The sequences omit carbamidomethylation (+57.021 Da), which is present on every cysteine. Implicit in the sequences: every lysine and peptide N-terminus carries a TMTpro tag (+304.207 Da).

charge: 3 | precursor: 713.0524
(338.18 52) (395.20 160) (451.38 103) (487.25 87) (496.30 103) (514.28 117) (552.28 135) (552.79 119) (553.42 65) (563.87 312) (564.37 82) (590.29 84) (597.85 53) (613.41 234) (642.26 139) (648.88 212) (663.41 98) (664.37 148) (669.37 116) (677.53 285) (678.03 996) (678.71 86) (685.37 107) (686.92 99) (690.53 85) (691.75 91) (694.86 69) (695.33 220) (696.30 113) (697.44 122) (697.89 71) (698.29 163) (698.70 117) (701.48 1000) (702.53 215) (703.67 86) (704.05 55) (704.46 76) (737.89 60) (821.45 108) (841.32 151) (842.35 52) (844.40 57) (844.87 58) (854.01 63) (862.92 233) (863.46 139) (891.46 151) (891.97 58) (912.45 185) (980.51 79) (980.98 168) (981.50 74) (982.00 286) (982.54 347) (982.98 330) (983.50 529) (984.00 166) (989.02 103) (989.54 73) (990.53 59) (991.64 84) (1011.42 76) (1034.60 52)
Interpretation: LAGGVPVEVVADETTGYR, 90%
Theoretical neutral mass: 2136.1387 Da
Error: -1.6 ppm
Share of listed intensity explained: 19%
Bond coverage: 7 of 17
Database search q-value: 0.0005
Order taken from the database: L1-V9, D12-T14
Ions assigned:
(338.18 52)(y2+) (395.20 160)(y3+) (451.38 103)(unassigned) (487.25 87)(unassigned) (496.30 103)(y4+) (514.28 117)(unassigned) (552.28 135)(unassigned) (552.79 119)(unassigned) (553.42 65)(unassigned) (563.87 312)(b9++) (564.37 82)(unassigned) (590.29 84)(unassigned) (597.85 53)(unassigned) (613.41 234)(b10++) (642.26 139)(unassigned) (648.88 212)(b11++) (663.41 98)(unassigned) (664.37 148)(unassigned) (669.37 116)(unassigned) (677.53 285)(unassigned) (678.03 996)(unassigned) (678.71 86)(unassigned) (685.37 107)(unassigned) (686.92 99)(unassigned) (690.53 85)(unassigned) (691.75 91)(unassigned) (694.86 69)(unassigned) (695.33 220)(unassigned) (696.30 113)(unassigned) (697.44 122)(unassigned) (697.89 71)(unassigned) (698.29 163)(unassigned) (698.70 117)(unassigned) (701.48 1000)(unassigned) (702.53 215)(unassigned) (703.67 86)(unassigned) (704.05 55)(unassigned) (704.46 76)(unassigned) (737.89 60)(unassigned) (821.45 108)(b14++) (841.32 151)(y7+) (842.35 52)(y7+ iso1) (844.40 57)(unassigned) (844.87 58)(unassigned) (854.01 63)(unassigned) (862.92 233)(unassigned) (863.46 139)(unassigned) (891.46 151)(unassigned) (891.97 58)(unassigned) (912.45 185)(y8+) (980.51 79)(unassigned) (980.98 168)(unassigned) (981.50 74)(unassigned) (982.00 286)(b17++) (982.54 347)(unassigned) (982.98 330)(unassigned) (983.50 529)(unassigned) (984.00 166)(unassigned) (989.02 103)(unassigned) (989.54 73)(unassigned) (990.53 59)(unassigned) (991.64 84)(unassigned) (1011.42 76)(y9+) (1034.60 52)(unassigned)

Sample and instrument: This sample is of Streptomyces formicae origin. Experimental condition: material: whole-cell biomass; medium: SFM agar; time: 5 days growth. Proteolysis was carried out with trypsin. The instrument was Orbitrap Eclipse, and the fragmentation method was CID. Expect fragment mass errors of up to 0.5 m/z.